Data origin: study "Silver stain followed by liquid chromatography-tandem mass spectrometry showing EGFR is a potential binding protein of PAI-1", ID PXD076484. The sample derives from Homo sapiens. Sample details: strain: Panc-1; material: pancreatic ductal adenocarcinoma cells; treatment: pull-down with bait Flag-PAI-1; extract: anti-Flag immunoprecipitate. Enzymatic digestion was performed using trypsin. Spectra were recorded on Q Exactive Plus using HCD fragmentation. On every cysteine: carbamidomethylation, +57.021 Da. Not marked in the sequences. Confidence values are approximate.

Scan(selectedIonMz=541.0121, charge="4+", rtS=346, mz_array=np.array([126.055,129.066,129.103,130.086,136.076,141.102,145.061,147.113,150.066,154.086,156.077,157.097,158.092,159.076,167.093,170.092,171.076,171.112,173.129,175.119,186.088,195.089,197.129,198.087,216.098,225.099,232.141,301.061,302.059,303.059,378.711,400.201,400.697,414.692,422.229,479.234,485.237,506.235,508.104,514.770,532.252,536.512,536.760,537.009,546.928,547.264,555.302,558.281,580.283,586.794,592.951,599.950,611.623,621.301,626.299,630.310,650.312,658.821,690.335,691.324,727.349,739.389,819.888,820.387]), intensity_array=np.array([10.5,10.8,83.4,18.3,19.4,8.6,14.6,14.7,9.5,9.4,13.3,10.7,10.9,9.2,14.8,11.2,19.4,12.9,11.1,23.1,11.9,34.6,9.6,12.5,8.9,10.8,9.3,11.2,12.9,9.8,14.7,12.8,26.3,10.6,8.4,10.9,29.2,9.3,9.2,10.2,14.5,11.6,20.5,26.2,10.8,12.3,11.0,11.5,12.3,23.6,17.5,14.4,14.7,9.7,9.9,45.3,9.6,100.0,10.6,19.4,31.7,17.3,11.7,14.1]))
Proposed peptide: QSLGHGQHGSGSGQSPSPSRGR
Reliability: 0.99
Mods: none
Formula: C85H137N35O32
Calculated monoisotopic mass: 2160.0169 Da
Share of listed intensity explained: 62%
Source protein: Hornerin (HRNR, Q86YZ3)
Peak identities:
- 175.119: y1
- 232.141: y2
- 130.086: y3³⁺
- 378.711: y7²⁺
- 422.229: y8²⁺
- 514.770: y10²⁺
- 558.281: y11²⁺
- 586.794: y12²⁺
- 630.310: y13²⁺
- 658.821: y14²⁺
- 727.349: y15²⁺
- 485.237: y15³⁺
- 819.888: y17²⁺
- 546.928: y17³⁺
- 611.623: y19³⁺
- 216.098: b2
- 580.283: b6
- 158.092: y1-NH3
- 555.302: y5-NH3
- 739.389: y7-NH3
- 621.301: y13-H2O²⁺
- 650.312: y14-NH3²⁺
- 198.087: b2-H2O
- 506.235: b5-NH3
- 690.335: b7-H2O
- 691.324: b7-NH3
- 414.692: b8-NH3²⁺
- 536.512: precursor-H2O⁴⁺
- 536.760: precursor-NH3⁴⁺
- 145.061: internal GS
- 167.093: internal GH-CO
- 171.112: internal LG
- 186.088: internal GQ
- 195.089: internal GH
- 537.009: precursor-NH3⁴⁺ isotope
- 547.264: y17³⁺ isotope
- 820.387: y17²⁺ isotope